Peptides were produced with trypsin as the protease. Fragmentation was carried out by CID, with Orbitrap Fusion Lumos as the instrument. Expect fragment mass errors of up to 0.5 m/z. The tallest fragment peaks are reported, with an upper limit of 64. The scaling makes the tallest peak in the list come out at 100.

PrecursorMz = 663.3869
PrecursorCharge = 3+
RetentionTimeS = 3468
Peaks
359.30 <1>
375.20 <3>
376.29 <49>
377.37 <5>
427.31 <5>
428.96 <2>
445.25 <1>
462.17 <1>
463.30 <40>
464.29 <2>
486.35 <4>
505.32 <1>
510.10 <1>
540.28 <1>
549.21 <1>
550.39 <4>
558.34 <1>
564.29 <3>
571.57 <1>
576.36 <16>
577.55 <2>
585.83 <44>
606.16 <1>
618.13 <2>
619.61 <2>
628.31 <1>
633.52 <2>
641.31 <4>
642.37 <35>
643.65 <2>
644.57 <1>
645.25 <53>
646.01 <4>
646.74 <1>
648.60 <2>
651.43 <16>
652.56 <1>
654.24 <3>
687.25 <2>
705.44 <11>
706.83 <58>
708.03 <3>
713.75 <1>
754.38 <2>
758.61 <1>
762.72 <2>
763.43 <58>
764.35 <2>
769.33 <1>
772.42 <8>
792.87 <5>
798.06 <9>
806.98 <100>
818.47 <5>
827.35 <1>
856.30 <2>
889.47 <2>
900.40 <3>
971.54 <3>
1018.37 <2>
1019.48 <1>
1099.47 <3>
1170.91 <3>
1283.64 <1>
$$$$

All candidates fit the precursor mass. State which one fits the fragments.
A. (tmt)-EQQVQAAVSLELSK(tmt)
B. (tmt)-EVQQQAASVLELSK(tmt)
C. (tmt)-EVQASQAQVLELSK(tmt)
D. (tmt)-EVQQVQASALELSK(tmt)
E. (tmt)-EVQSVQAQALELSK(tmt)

Answer: E
Matches among the b and y ions: 9 for A, 8 for B, 8 for C, 11 for D and 14 for E.

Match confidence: 99%
Fragment assignments: 376.29 = y1 +K(tmt), 463.30 = y2 +S, 576.36 = y3 +L, 705.44 = y4 +E, 818.47 = y5 +L, 772.42 = b5, 900.40 = b6 +Q, 971.54 = b7 +A, 486.35 = b7++, 1099.47 = b8 +Q, 550.39 = b8++, 585.83 = b9++ +A, 642.37 = b10++ +L, 706.83 = b11++ +E, 763.43 = b12++ +L, 806.98 = b13++ +S, 798.06 = b13-H2O++, 377.37 = y1 M+1, 464.29 = y2 M+1, 577.55 = y3 M+1